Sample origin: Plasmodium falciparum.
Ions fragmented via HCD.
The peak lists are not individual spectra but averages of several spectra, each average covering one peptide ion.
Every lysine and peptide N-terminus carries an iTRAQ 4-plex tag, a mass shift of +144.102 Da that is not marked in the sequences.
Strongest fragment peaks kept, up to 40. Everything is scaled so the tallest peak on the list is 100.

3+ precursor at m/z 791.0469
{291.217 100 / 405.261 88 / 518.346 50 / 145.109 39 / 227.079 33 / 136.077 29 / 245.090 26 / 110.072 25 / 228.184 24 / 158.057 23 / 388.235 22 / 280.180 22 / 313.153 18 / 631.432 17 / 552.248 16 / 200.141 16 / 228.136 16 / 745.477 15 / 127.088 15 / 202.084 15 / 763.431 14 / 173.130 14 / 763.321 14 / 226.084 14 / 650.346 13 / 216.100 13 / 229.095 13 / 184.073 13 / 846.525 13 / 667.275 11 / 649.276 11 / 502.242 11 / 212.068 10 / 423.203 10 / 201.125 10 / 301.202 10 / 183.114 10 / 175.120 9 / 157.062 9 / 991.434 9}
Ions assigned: 291.217 = y1 +K; 405.261 = y2 +N; 650.346 = y4 +NM; 763.431 = y5 +L; 502.242 = b3 +ENN; 649.276 = b4 +M[Oxidation]; 763.321 = b5 +N; 991.434 = b7 +VE; 388.235 = y2-NH3; 145.109 = whole tag
Ranked matches:
* ENNM[Oxidation]NVEFENNILNMNK [0.99]
Molecular formula: C93[13C]6H159N27[15N]2O34S2
Monoisotopic mass: 2370.1188 Da
Matched intensity: 38%
Backbone bonds with an ion: 8 of 16
Residues whose order the peaks leave open: E1-N3, V6-E7, F8-I12, N14-M15